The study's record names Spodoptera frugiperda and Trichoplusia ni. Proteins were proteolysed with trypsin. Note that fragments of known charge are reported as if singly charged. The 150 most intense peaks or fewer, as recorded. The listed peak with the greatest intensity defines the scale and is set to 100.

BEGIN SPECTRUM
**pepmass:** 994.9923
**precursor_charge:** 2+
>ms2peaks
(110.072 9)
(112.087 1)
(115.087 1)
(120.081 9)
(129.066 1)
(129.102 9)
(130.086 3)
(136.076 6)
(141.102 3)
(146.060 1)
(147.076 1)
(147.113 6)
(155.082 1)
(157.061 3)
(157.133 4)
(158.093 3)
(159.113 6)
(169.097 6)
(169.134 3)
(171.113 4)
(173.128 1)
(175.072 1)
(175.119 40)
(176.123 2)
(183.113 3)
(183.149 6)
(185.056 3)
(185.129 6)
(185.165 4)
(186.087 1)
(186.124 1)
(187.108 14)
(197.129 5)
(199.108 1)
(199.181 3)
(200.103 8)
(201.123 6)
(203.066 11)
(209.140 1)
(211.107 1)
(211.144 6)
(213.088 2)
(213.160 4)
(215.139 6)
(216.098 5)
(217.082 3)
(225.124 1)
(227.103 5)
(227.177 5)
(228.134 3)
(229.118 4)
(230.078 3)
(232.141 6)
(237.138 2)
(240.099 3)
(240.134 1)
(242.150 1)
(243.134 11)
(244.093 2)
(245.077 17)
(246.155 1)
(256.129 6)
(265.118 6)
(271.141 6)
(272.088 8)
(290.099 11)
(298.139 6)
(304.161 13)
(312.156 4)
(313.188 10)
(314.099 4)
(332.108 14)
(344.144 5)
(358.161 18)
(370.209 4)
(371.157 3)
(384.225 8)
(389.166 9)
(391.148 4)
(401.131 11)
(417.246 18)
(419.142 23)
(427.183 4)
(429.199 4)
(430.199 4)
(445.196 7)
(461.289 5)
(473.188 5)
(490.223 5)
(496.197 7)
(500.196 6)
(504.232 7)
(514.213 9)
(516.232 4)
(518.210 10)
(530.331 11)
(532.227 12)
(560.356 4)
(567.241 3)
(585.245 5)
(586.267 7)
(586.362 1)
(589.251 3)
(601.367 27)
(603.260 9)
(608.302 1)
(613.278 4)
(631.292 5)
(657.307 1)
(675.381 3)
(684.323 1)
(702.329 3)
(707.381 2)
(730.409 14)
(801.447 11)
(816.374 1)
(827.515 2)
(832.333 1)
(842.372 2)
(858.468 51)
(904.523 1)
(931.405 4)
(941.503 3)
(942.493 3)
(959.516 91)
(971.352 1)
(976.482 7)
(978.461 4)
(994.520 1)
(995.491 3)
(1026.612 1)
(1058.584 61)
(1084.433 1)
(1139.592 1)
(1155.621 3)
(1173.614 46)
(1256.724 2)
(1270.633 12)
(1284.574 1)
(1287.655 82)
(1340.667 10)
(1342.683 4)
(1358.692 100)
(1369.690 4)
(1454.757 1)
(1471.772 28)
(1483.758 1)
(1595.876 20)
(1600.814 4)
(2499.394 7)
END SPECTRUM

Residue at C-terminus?
Arginine (R)

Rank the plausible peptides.
1. VSSDELANDVTGAEALLER, 99%

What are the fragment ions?
175.12,y1
304.16,y2
417.25,y3
530.33,y4
601.37,y5
730.41,y6
801.45,y7
858.47,y8
959.52,y9
1058.58,y10
1173.61,y11
1287.66,y12
1358.69,y13
1471.77,y14
1600.81,y15
187.11,b2
389.17,b4
518.21,b5
631.29,b6
702.33,b7
816.37,b8
931.41,b9
158.09,y1-NH3
941.50,y9-H2O
942.49,y9-NH3
1270.63,y12-NH3
1454.76,y14-NH3
169.10,b2-H2O
256.13,b3-H2O
371.16,b4-H2O
500.20,b5-H2O
613.28,b6-H2O
684.32,b7-H2O
159.11,a2
129.07,int GA
147.08,int SS-CO
157.06,int SS-H2O
157.13,int LA-CO
173.13,int VT-CO
175.07,int SS
183.11,int VT-H2O
185.06,int SD-H2O
185.13,int LA
186.09,int AN
199.18,int LL-CO
201.12,int VT
203.07,int SD
215.14,int EL-CO
217.08,int DE-CO
225.12,int EL-H2O
227.18,int LL
230.08,int ND
243.13,int EL
245.08,int DE
272.09,int SSD-H2O
290.10,int SSD
314.10,int SDE-H2O
332.11,int SDE
358.16,int DEL
419.14,int SSDE
429.20,int DELA
445.20,int SDEL
112.09,imm(R-NH3)
176.12,y1 isotope